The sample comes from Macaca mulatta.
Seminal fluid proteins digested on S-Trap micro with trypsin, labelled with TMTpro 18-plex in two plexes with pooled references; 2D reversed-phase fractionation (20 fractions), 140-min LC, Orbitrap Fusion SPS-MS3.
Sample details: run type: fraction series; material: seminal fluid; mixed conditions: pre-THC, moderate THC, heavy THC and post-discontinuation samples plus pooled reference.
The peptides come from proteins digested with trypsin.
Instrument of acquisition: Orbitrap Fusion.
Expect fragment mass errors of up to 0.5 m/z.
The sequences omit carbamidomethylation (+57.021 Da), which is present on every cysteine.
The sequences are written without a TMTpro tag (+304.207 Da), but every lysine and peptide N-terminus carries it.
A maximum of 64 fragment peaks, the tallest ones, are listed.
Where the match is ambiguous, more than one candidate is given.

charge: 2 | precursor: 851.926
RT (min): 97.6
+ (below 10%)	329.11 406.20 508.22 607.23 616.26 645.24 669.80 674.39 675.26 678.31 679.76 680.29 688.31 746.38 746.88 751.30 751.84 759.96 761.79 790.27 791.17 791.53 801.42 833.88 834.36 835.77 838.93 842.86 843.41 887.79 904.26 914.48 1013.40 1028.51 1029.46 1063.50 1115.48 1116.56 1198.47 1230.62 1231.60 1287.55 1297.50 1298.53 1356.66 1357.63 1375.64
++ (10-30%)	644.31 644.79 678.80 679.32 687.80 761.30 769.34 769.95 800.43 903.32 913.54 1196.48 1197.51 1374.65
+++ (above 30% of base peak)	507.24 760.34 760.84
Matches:
1. TTPPVLDSDGSYF: almost certain, 99%
Formula: C71[13C]7H116N14[15N]2O26
Bond coverage: 9 of 12
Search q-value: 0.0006
Observed mass: 1701.837 Da
Specificity: one end was not made by the enzyme
Residues whose order the peaks leave open: P3-V5, Y12-F13
Peak labels:
y2+: 329.11
b1+: 406.20
b2+: 507.24
b2+ M+1: 508.22
y6+: 675.26
y7+: 790.27
y7+ M+1: 791.17
b5+: 800.43
b5+ M+1: 801.42
parent-H2O++: 842.86
y8+: 903.32
y8+ M+1: 904.26
b6+: 913.54
b6+ M+1: 914.48
b7+: 1028.51
b7+ M+1: 1029.46
b8+: 1115.48
b8+ M+1: 1116.56
y11+: 1196.48
y11+ M+1: 1197.51
b9+: 1230.62
b9+ M+1: 1231.60
b10+: 1287.55
y12+: 1297.50
b11-H2O+: 1356.66
b11+: 1374.65
b11+ M+1: 1375.64